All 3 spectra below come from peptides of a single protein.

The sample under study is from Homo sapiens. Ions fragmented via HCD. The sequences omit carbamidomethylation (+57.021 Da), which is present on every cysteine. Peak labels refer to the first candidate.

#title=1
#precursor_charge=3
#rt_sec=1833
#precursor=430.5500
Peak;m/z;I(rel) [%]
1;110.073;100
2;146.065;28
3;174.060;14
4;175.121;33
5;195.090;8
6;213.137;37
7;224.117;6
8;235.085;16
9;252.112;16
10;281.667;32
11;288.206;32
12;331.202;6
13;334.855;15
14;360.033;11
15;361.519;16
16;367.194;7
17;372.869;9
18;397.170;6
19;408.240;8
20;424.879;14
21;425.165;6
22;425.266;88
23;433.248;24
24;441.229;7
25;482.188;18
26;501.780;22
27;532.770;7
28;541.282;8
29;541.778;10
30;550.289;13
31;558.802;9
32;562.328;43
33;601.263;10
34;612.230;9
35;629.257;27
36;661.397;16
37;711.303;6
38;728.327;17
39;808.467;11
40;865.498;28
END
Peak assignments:
m/z 175.121: y1
m/z 288.206: y2
m/z 425.266: y3
m/z 213.137: y3++
m/z 562.328: y4
m/z 281.667: y4++
m/z 661.397: y5
m/z 331.202: y5++
m/z 808.467: y6
m/z 433.248: y7++
m/z 501.780: y8++
m/z 334.855: y8+++
m/z 558.802: y9++
m/z 372.869: y9+++
m/z 174.060: b1
m/z 425.165: b3
m/z 482.188: b4
m/z 629.257: b5
m/z 728.327: b6
m/z 408.240: y3-NH3
m/z 550.289: y9-NH3++
m/z 612.230: b5-NH3
m/z 711.303: b6-NH3
m/z 146.065: a1
m/z 397.170: a3
m/z 601.263: a5
m/z 424.879: prec-NH3+++
m/z 195.090: int(HG)
m/z 224.117: int(NH-CO)
m/z 252.112: int(NH)
m/z 441.229: int(HGFV)
m/z 110.073: imm H
Call: (ac)-MNHGFVHHIR [very strong]

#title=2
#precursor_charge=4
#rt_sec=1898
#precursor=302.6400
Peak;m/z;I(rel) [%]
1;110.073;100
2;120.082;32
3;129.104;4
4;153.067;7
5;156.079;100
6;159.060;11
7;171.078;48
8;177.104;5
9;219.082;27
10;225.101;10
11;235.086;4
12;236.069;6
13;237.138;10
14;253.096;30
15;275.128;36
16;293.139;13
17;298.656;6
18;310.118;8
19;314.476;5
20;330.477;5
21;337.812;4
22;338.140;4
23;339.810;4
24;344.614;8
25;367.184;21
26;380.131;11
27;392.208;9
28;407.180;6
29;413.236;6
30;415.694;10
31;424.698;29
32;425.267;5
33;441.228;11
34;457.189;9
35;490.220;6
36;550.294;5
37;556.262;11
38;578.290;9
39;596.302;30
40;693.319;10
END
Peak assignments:
m/z 156.079: y1
m/z 293.139: y2
m/z 392.208: y3
m/z 596.302: y5
m/z 298.656: y5++
m/z 367.184: y6++
m/z 424.698: y7++
m/z 490.220: y8++
m/z 275.128: y2-H2O
m/z 225.101: int(N(deam)H-CO)
m/z 237.138: int(VH)
m/z 253.096: int(N(deam)H)
m/z 310.118: int(N(deam)HG)
m/z 441.228: int(HGFV)
m/z 457.189: int(N(deam)HGF)
m/z 110.073: imm H
m/z 120.082: imm F
Call: LDMN(deam)HGFVHH [very strong]

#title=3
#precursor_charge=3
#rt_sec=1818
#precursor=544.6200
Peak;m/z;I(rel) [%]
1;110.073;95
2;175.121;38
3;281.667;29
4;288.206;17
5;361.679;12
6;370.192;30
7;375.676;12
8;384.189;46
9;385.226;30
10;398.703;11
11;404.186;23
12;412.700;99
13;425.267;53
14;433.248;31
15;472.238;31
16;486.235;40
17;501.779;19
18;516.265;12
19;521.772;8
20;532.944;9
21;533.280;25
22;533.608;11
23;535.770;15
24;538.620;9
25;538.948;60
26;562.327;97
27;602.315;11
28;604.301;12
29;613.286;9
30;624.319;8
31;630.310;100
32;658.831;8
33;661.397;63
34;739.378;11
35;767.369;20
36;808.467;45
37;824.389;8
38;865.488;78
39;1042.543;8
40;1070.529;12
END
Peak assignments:
m/z 175.121: y1
m/z 288.206: y2
m/z 425.267: y3
m/z 562.327: y4
m/z 281.667: y4++
m/z 661.397: y5
m/z 808.467: y6
m/z 865.488: y7
m/z 433.248: y7++
m/z 501.779: y8++
m/z 624.319: y10++
m/z 385.226: b3
m/z 516.265: b4
m/z 630.310: b5
m/z 767.369: b6
m/z 384.189: b6++
m/z 824.389: b7
m/z 412.700: b7++
m/z 486.235: b8++
m/z 1070.529: b9
m/z 535.770: b9++
m/z 604.301: b10++
m/z 613.286: b5-NH3
m/z 375.676: b6-NH3++
m/z 404.186: b7-NH3++
m/z 602.315: a5
m/z 739.378: a6
m/z 1042.543: a9
m/z 538.620: prec-H2O+++
m/z 538.948: prec-NH3+++
m/z 110.073: imm H
Call: RLDMNHGFVHHIR [very strong]

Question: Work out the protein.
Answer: UPF0561 protein C2orf68 (C2orf68, Q2NKX9).

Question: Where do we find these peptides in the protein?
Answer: RLDMNHGFVHHIR (18-30), LDMNHGFVHH (19-28), MNHGFVHHIR (21-30).

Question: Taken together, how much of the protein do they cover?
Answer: They account for 13 of the protein's 166 residues (8%).